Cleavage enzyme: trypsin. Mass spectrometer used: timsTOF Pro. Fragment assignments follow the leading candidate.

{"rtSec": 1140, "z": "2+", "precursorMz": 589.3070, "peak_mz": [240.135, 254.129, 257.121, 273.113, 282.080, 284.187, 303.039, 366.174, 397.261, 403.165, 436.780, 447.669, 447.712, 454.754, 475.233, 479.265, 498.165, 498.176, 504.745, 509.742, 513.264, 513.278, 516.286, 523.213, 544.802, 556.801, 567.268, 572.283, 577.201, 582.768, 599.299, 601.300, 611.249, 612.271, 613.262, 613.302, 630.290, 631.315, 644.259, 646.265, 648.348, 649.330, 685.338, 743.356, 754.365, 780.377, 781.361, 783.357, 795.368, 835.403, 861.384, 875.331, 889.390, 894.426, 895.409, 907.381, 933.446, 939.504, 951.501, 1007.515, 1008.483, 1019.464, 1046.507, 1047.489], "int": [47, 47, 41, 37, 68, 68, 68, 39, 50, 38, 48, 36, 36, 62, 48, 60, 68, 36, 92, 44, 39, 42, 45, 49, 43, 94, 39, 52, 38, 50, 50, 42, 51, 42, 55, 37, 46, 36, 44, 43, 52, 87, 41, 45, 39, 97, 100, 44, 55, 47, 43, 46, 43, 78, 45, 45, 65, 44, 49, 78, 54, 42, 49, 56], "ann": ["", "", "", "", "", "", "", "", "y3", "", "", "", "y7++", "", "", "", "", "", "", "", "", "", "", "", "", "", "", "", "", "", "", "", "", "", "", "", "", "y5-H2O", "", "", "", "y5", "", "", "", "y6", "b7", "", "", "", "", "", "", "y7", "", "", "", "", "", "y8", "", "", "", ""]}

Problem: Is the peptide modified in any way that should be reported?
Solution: No modification to report.

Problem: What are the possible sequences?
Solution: GIINMHDLHK
Match probability: 0.98

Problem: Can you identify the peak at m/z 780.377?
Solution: m/z 780.377 is due to y6, that is, the last 6 residues (MHDLHK), charge 1+.

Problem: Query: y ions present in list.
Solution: y3, y5, y6, y7 and y8.